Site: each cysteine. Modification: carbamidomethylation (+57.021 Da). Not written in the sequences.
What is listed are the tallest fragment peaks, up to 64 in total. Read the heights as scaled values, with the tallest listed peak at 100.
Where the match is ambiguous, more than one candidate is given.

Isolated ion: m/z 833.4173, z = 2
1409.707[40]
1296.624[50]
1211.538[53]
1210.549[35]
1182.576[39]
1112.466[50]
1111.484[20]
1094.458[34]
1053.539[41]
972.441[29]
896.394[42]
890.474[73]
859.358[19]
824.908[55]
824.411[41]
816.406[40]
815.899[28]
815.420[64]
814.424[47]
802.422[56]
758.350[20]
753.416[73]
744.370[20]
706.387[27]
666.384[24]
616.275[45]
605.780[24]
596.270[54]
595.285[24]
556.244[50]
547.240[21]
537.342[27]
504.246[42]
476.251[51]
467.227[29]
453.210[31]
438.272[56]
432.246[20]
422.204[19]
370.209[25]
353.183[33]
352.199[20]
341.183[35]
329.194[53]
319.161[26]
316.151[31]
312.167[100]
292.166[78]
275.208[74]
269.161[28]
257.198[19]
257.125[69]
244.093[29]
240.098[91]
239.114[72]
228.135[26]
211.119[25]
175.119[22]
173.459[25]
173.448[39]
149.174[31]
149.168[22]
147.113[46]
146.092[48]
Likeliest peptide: QQLNEYHSEVYKK
Chance of being right: 0.99
Molecular formula: C74H112N20O24; Calculated monoisotopic mass: 1664.8158 Da; Precursor mass error: +2.5 ppm; Explained intensity: 61%; Bonds covered: 11 of 12; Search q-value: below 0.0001; Protein: Creatinase (HMPREF0397_1178, D5RD93); Residues: 552-564; Organism: Fusobacterium nucleatum; Observed mass: 1664.820 Da; Order not fixed by the main ion series: none
Fragment matches: y(1) at 147.113, y(2) at 275.208, y(3) at 438.272, y(4) at 537.342, y(5) at 666.384, y(6) at 753.416, y(7) at 890.474, y(8) at 1053.539, y(9) at 1182.576, y(10) at 1296.624, y(11) at 1409.707, b(2) at 257.125, b(3) at 370.209, y(2)-18 at 257.198, b(2)-18 at 239.114, b(2)-17 at 240.098, b(3)-18 at 352.199, b(3)-17 at 353.183, b(4)-17 at 467.227, b(5)-18 at 595.285, b(5)-17 at 596.270, b(6)-18 at 758.350, b(7)-17 at 896.394, b(9)-18 at 1111.484, b(9)-17 at 1112.466, b(9)-18^2+ at 556.244, b(10)-18 at 1210.549, b(10)-17 at 1211.538, b(10)-18^2+ at 605.780, precursor-18^2+ at 824.411, precursor-17^2+ at 824.908, LN internal at 228.135, NE internal at 244.093, YK internal at 292.166, SEV internal at 316.151, HSEV internal at 453.210

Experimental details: Sampled organism(s): Fusobacterium nucleatum subsp. nucleatum ATCC 23726. Conditions of this sample: strain: ATCC 23726; material: cells; genome: NZ_CP028109.1. Proteins were cut into peptides with trypsin. The peptide ions were fragmented by HCD; the mass spectrometer was Orbitrap Fusion.